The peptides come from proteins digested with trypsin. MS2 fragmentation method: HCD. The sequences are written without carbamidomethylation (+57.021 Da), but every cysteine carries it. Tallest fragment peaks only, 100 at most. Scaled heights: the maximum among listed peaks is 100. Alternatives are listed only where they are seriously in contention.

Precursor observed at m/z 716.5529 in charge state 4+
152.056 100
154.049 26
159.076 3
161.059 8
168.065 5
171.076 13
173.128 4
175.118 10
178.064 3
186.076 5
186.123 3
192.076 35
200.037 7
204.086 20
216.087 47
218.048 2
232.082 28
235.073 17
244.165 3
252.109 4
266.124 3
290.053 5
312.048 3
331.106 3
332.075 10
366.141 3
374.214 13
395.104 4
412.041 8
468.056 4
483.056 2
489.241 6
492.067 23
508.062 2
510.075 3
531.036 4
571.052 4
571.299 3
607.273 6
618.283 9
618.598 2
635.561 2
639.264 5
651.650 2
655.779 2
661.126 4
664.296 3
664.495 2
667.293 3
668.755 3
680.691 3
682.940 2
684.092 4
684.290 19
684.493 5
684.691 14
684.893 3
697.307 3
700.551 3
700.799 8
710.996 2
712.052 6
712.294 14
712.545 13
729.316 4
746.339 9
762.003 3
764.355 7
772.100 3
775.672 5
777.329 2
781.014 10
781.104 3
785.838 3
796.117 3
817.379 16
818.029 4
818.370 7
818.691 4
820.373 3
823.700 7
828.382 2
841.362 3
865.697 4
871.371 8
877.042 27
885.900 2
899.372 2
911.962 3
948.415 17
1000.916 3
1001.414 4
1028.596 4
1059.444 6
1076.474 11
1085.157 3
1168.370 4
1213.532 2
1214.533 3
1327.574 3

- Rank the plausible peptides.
  1) SM(ox)CQGNRDENQSINHQMAQEDAQR (very strong, 99%)

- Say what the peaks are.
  {"y22+++": 877.042, "b2+": 235.073, "y8+": 948.415, "y7+": 817.379, "precursor-NH3++++": 712.294, "b2-CH4SO+": 171.076, "y3+": 374.214, "precursor-NH3++++ iso1": 712.545, "y9+": 1076.474, "y20+++": 781.014, "y1+": 175.118, "y5+": 618.283, "y6+": 746.339, "precursor-CH4SO++++ iso1": 700.799, "y21+++": 823.700, "y13++": 764.355, "y4+": 489.241, "precursor-H2O++++": 712.052, "y10++": 607.273, "b18++": 1059.444, "b16+++": 639.264, "b3+": 395.104, "y6-NH3+": 729.316, "b11++": 668.755, "precursor-CH4SO++++": 700.551, "y11+": 1327.574, "y19+++": 762.003, "b3-CH4SO+": 331.106, "y10+ iso1": 1214.533, "y11++": 664.296, "y11-NH3++": 655.779, "y14++": 828.382, "y10+": 1213.532, "b17+++": 682.940}

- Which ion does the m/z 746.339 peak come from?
  mz=746.339; ion=y6+; description=the last 6 residues (QEDAQR), charge 1+

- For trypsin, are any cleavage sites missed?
  1 missed: after R7.